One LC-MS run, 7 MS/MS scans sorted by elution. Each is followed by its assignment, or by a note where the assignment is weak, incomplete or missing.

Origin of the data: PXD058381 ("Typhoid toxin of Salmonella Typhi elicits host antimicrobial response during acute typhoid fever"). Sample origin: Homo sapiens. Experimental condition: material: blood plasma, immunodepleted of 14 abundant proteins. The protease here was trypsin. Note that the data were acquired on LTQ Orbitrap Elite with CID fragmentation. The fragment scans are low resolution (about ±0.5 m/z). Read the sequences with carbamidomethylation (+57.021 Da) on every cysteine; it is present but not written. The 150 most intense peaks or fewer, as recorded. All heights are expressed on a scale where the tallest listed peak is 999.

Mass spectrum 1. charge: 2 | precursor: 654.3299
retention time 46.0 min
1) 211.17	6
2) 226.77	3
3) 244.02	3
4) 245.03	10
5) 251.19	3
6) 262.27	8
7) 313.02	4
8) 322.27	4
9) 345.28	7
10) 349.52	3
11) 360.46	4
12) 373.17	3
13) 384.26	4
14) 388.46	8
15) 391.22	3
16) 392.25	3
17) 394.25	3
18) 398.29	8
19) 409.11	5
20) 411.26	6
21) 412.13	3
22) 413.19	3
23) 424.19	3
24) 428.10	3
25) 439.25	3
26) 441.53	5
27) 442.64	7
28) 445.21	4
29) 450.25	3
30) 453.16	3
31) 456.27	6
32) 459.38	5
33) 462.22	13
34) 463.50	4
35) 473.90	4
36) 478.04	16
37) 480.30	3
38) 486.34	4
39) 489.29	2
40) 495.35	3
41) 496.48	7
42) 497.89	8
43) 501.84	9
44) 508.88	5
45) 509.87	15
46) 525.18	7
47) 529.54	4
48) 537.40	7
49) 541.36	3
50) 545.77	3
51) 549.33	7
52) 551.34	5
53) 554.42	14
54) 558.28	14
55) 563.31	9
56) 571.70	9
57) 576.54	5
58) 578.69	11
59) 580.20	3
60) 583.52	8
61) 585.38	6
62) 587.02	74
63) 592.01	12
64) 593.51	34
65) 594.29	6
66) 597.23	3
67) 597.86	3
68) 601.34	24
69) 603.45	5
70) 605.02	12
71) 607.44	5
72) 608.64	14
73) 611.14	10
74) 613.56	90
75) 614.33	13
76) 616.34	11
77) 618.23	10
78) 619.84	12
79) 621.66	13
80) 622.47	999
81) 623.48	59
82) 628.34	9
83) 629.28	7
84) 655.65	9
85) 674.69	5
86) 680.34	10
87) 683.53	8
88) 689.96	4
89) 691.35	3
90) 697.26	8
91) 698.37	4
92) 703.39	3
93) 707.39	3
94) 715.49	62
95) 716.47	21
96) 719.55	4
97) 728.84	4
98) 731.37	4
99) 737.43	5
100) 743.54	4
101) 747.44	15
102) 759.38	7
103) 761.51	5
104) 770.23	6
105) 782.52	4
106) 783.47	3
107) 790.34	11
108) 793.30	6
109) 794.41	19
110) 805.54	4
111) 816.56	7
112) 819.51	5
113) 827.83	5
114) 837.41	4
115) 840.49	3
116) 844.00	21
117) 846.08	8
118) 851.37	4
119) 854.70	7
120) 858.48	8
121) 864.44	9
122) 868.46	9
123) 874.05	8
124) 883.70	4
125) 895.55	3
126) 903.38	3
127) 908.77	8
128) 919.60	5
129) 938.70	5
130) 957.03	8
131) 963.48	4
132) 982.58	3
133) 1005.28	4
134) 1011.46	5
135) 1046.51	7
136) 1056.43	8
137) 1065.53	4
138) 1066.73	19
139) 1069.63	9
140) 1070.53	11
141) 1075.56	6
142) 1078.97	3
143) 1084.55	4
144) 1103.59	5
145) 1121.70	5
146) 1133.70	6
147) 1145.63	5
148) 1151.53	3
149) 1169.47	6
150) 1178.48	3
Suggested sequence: [+27.9949]-M[+15.9949]NFRPGVLSSR
Match probability: 0.40
Lower-ranked matches: -
Precursor neutral mass: 1306.645 Da
Fragment ions: y_7+ = 715.49, b_4+ = 593.51, y_6-NH3+ = 601.34, y_7+ iso1 = 716.47

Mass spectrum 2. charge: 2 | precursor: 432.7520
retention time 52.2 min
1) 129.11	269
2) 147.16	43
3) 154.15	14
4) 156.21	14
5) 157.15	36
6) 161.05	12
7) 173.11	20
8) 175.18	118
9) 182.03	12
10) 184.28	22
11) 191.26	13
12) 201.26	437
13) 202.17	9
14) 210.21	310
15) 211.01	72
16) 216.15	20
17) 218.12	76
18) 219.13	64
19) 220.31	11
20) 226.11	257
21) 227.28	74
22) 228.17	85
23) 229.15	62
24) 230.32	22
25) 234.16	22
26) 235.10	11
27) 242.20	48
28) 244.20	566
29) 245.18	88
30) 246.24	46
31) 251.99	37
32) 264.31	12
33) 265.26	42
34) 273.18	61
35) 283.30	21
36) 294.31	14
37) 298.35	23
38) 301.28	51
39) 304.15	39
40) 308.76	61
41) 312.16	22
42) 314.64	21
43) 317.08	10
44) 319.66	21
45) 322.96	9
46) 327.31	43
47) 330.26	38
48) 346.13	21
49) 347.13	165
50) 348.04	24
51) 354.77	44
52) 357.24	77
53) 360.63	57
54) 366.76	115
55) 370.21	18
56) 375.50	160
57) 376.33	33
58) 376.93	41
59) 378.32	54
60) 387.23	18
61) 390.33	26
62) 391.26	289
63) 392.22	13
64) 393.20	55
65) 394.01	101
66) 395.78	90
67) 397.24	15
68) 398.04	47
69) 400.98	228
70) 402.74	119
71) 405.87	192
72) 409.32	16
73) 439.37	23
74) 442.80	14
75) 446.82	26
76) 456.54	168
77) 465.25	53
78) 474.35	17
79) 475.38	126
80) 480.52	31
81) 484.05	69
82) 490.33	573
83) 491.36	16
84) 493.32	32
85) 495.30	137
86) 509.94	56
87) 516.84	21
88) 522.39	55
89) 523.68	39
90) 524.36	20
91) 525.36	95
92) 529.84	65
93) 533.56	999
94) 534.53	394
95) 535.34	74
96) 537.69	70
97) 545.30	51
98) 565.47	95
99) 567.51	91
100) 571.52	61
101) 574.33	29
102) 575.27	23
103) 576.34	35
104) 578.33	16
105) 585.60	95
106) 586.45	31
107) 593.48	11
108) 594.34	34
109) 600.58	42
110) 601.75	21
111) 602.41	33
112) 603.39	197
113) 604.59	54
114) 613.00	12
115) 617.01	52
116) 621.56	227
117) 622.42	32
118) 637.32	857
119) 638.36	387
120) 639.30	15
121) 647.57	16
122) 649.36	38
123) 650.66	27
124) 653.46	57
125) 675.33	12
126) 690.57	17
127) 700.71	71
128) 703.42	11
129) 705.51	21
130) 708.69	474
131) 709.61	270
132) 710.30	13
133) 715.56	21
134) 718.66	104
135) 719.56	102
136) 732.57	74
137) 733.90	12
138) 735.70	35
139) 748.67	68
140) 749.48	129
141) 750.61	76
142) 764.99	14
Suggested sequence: [+27.9949]-KAFVFPK
Match probability: 0.85
Lower-ranked matches: -
Elemental formula: C44H65N9O9; Bonds covered: 6 of 6; Precursor neutral mass: 863.489 Da; Order not fixed by the main ion series: none
Fragment ions: y_1+ = 147.16, y_2+ = 244.20, y_3+ = 391.26, y_4+ = 490.33, y_5+ = 637.32, y_6+ = 708.69, b_1+ = 157.15, b_2+ = 228.17, b_5+ = 621.56, y_2-H2O+ = 226.11, b_2-H2O+ = 210.21, b_3-H2O+ = 357.24, b_5-H2O+ = 603.39, a_3+ = 347.13, a_1+ or y_1-H2O+ = 129.11, y_3+ iso1 = 392.22, y_4+ iso1 = 491.36, b_5-H2O+ iso1 = 604.59, b_5+ iso1 = 622.42, y_5+ iso1 = 638.36, y_6+ iso1 = 709.61

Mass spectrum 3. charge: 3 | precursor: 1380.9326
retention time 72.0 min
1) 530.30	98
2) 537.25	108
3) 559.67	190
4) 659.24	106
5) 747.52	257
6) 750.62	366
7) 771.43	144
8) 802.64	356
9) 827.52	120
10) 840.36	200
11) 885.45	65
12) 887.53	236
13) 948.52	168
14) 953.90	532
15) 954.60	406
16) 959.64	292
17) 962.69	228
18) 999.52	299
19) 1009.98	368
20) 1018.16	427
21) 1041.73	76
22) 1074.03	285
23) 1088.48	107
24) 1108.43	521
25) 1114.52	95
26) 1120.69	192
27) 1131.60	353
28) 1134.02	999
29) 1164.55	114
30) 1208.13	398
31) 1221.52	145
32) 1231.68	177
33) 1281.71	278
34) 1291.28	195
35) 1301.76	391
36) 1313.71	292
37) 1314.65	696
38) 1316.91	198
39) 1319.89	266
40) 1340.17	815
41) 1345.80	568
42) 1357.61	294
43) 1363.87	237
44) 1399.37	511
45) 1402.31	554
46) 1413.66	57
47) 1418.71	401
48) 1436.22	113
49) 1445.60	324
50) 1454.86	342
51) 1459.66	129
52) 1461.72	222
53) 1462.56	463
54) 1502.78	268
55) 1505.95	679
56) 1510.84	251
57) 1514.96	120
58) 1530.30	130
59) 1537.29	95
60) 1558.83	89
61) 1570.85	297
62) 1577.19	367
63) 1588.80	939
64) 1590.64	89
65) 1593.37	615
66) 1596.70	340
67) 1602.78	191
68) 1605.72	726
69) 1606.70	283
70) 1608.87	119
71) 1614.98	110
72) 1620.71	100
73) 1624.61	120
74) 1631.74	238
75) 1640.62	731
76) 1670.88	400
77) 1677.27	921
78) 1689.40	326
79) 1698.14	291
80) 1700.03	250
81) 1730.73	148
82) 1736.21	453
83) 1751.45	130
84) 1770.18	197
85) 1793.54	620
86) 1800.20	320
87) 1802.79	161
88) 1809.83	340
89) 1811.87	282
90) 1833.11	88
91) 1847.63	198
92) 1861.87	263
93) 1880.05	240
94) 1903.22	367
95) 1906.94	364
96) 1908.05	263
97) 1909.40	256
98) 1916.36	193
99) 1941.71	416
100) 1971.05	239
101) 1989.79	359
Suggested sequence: QLYDHMIDDSMICAGN[+0.9840]LQKPGQDTCQGDSGGPLTCEK
Match probability: 0.45
Lower-ranked matches: QLYDHMIDDSMICAGNLQ[+0.9840]KPGQDTCQGDSGGPLTCEK, probability 0.30; QLYDHMIDDSMICAGNLQKPGQDTCQGDSGGPLTCEK with an M+1 precursor, probability 0.10
Precursor neutral mass: 4139.776 Da
Fragment ions, taking the likeliest candidate: y_4+ = 537.25, y_6+ = 747.52, y_9+ = 948.52, y_11+ = 1120.69, y_15+ = 1624.61, y_17+ = 1809.83, y_18+ = 1906.94, y_18++ = 953.90, y_19++ = 1018.16, y_25++ = 1340.17, y_28++ = 1505.95, y_30++ = 1620.71, y_31++ = 1677.27, y_33+++ = 1208.13, b_9+ = 1131.60, b_23++ = 1316.91, b_29++ = 1640.62, b_31++ = 1698.14, b_9-NH3+ = 1114.52, b_29-H2O++ = 1631.74, b_12+ or y_27++ = 1462.56, y_18+ iso1 = 1908.05

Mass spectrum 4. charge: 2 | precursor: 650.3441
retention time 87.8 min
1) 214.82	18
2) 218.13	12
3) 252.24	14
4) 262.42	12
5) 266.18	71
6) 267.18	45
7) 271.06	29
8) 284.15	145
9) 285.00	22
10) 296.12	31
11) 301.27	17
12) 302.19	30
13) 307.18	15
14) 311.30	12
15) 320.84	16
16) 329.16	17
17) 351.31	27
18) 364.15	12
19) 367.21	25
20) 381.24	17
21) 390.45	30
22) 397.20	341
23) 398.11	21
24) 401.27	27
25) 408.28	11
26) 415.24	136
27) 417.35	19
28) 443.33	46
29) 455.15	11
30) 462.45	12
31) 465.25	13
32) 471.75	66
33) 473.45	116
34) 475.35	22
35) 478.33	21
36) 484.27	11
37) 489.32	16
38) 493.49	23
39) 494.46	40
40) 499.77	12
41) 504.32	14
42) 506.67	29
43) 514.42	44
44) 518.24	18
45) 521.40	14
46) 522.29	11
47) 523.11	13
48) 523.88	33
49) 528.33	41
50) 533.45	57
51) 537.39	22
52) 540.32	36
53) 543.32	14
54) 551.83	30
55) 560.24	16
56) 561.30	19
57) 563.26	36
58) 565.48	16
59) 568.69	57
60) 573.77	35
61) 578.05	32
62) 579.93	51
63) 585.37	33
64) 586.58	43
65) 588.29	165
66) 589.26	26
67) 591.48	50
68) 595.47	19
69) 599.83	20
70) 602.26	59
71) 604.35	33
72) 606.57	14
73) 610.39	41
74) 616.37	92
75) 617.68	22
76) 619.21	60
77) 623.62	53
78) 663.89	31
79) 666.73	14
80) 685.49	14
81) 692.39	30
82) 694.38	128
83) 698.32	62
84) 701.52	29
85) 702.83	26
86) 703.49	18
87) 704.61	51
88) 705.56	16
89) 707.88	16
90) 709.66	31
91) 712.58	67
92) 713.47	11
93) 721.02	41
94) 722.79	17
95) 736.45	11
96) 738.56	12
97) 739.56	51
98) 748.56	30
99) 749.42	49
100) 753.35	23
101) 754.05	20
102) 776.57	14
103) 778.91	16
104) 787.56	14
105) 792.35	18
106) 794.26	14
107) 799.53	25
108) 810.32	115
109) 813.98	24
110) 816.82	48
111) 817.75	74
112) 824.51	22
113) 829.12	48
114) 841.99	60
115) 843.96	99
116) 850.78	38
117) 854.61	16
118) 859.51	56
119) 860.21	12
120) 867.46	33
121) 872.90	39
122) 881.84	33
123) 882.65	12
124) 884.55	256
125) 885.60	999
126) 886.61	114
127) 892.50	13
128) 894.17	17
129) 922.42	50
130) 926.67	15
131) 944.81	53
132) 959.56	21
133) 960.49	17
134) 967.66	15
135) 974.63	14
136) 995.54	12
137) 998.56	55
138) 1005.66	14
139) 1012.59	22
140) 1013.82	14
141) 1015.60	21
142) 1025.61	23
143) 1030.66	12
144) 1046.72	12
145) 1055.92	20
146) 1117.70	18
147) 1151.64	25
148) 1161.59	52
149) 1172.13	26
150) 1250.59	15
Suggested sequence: [+27.9949]-SVSLPSLDPASAK
Match probability: 0.75
Lower-ranked matches: S[+27.9949]VSLPSLDPASAK, probability 0.10
These differ only in where the modification sits.
Precursor neutral mass: 1298.674 Da
Fragment ions, taking the likeliest candidate: y_5+ = 473.45, y_6+ = 588.29, y_7+ = 701.52, y_9+ = 885.60, y_10+ = 998.56, b_3+ = 302.19, b_4+ = 415.24, b_7+ = 712.58, y_9-H2O+ = 867.46, b_3-H2O+ = 284.15, b_4-H2O+ = 397.20, b_5-H2O+ = 494.46, b_7-H2O+ = 694.38, b_4-H2O+ iso1 = 398.11, y_6+ iso1 = 589.26, b_7+ iso1 = 713.47, y_9+ iso1 = 886.61

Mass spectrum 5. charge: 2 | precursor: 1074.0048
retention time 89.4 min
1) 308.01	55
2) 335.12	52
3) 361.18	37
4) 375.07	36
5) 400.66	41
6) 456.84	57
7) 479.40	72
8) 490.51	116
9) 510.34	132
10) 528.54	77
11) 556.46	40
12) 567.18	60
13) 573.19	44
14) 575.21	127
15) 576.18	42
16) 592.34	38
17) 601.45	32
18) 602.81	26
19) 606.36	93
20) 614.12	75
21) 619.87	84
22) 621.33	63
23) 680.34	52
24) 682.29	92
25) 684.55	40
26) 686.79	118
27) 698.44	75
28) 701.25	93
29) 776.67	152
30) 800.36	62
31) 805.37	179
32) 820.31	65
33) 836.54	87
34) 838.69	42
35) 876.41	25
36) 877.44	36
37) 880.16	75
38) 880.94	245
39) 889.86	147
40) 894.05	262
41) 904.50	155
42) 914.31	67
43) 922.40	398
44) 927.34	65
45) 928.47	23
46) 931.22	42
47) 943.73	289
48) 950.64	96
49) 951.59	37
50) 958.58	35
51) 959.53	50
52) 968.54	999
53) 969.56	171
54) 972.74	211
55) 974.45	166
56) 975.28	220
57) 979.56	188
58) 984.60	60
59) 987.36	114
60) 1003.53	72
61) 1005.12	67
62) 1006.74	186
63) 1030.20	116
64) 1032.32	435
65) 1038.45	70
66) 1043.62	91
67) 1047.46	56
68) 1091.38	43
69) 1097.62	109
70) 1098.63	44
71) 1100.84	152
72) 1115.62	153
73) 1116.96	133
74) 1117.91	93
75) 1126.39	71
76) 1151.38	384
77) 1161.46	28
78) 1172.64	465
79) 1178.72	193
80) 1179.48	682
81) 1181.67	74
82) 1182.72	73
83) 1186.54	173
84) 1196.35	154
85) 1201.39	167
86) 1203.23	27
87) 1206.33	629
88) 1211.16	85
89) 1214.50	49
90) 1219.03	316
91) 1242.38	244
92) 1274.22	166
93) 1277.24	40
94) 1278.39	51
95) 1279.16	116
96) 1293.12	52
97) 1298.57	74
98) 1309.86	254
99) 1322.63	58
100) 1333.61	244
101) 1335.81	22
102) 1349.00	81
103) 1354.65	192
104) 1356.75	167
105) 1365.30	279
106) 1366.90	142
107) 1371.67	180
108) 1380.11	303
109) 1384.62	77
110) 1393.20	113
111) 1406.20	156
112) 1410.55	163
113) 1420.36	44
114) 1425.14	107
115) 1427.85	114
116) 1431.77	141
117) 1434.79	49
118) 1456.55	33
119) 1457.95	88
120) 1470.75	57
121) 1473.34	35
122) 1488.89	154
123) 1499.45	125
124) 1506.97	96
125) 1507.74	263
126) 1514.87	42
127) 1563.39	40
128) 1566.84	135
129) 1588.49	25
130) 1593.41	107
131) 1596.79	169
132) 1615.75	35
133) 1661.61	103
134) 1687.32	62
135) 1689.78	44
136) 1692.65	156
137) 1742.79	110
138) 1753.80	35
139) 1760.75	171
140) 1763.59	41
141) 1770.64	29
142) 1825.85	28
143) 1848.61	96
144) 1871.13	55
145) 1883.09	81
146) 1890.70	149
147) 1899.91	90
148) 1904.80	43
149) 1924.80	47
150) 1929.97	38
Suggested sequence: [+27.9949]-QFGPYCGHGFPGPLNIETK
Match probability: 0.90
Lower-ranked matches: -
Elemental formula: C98H139N25O28S; Bonds covered: 12 of 18; Precursor neutral mass: 2145.995 Da; Order not fixed by the main ion series: Q1-F2, P11-G12, P13-N15, I16-E17, T18-K19
Fragment ions: y_4+ = 490.51, y_9+ = 968.54, y_10+ = 1115.62, y_11+ = 1172.64, y_12+ = 1309.86, y_13+ = 1366.90, y_15+ = 1689.78, y_16++ = 894.05, y_17++ = 922.40, b_3+ = 361.18, b_5+ = 621.33, b_8+ = 975.28, b_9+ = 1032.32, b_10+ = 1179.48, b_12+ = 1333.61, b_17+ = 1899.91, y_10-H2O+ = 1097.62, y_17-H2O+ = 1825.85, b_7-H2O+ = 820.31, b_10-H2O+ = 1161.46, b_16-NH3+ = 1753.80, b_17++ or y_9-H2O+ = 950.64, y_9+ iso1 = 969.56

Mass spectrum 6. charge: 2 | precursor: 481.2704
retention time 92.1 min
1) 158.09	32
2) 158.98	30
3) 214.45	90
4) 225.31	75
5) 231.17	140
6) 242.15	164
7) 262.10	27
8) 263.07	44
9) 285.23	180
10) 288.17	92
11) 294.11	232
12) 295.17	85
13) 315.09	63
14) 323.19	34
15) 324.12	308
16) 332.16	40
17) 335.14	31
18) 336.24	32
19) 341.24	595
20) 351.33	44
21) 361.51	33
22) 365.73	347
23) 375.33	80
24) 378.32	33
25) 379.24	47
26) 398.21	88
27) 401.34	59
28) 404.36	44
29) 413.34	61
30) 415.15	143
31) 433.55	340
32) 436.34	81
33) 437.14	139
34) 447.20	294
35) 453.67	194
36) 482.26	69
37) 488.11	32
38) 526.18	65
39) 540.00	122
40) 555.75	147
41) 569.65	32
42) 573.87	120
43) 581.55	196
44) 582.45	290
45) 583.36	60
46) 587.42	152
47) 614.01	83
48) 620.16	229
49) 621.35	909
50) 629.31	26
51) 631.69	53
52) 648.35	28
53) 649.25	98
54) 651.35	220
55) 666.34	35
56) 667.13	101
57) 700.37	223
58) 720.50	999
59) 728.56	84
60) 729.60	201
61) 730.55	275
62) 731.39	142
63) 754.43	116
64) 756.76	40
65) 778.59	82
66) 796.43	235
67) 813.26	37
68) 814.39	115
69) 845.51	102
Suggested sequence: [+27.9949]-NVVFVIDK
Match probability: 0.85
Lower-ranked matches: -
Elemental formula: C45H72N10O13; Bonds covered: 4 of 7; Precursor neutral mass: 960.526 Da; Order not fixed by the main ion series: N1-V2, F4-V5, D7-K8
Fragment ions: y_2+ = 262.10, y_3+ = 375.33, y_5+ = 621.35, y_6+ = 720.50, b_2+ = 242.15, b_3+ = 341.24, b_5+ = 587.42, b_6+ = 700.37, b_3-H2O+ = 323.19, b_3-NH3+ = 324.12

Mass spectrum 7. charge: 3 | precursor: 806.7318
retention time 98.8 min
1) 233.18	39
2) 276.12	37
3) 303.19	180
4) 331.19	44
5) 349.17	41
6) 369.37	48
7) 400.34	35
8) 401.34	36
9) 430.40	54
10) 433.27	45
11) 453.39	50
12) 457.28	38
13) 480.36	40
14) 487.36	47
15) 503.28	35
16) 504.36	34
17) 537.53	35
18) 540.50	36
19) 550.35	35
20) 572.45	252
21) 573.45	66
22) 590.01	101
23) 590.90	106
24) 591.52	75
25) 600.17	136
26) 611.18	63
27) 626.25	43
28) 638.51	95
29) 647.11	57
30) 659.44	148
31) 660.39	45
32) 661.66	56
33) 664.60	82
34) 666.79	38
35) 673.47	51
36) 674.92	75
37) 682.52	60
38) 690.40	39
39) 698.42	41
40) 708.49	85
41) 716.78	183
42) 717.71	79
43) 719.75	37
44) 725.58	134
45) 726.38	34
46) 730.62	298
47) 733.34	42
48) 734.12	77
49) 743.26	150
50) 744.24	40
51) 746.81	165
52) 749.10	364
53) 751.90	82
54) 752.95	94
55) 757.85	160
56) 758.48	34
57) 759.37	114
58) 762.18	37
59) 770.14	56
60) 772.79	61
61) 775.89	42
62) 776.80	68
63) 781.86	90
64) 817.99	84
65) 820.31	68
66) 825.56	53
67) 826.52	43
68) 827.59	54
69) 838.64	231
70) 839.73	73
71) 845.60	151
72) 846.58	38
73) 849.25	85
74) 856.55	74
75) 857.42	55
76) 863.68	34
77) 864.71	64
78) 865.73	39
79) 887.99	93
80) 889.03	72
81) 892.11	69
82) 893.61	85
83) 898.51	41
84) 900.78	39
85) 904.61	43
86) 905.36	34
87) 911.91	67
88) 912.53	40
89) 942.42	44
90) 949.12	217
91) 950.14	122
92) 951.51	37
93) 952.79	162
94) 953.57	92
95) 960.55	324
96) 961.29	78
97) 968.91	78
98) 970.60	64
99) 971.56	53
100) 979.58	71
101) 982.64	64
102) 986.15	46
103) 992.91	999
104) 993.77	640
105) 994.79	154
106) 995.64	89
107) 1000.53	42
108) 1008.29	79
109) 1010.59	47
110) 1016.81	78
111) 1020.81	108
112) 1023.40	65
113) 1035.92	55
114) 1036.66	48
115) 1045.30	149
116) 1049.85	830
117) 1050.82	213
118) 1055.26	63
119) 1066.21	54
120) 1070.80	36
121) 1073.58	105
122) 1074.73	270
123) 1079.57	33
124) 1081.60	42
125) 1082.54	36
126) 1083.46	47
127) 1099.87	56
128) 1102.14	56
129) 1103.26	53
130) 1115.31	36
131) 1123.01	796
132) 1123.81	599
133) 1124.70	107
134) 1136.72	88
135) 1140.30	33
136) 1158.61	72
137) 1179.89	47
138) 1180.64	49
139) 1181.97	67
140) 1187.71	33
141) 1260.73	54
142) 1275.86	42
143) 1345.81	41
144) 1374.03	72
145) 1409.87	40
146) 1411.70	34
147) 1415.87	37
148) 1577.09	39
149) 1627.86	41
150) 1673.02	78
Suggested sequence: [+27.9949]-DKDQEVLLQTFLDDASPGDKR
Match probability: 0.75
Lower-ranked matches: -
Precursor neutral mass: 2417.174 Da
Fragment ions: y_2+ = 303.19, y_5+ = 572.45, y_6+ = 659.44, y_7+ = 730.62, y_8+ = 845.60, y_9+ = 960.55, y_10+ = 1073.58, y_13++ = 725.58, y_14++ = 781.86, y_15++ = 838.64, y_16++ = 887.99, y_17++ = 952.79, y_20+++ = 759.37, b_7+ = 856.55, b_10++ = 600.17, b_11+ = 1345.81, b_20++ = 1123.01, b_20+++ = 749.10, b_10-H2O++ = 590.90, b_11-H2O++ = 664.60, b_19-H2O++ = 1049.85, y_19+++ or y_13-H2O++ = 716.78, y_5+ iso1 = 573.45, y_6+ iso1 = 660.39, y_8+ iso1 = 846.58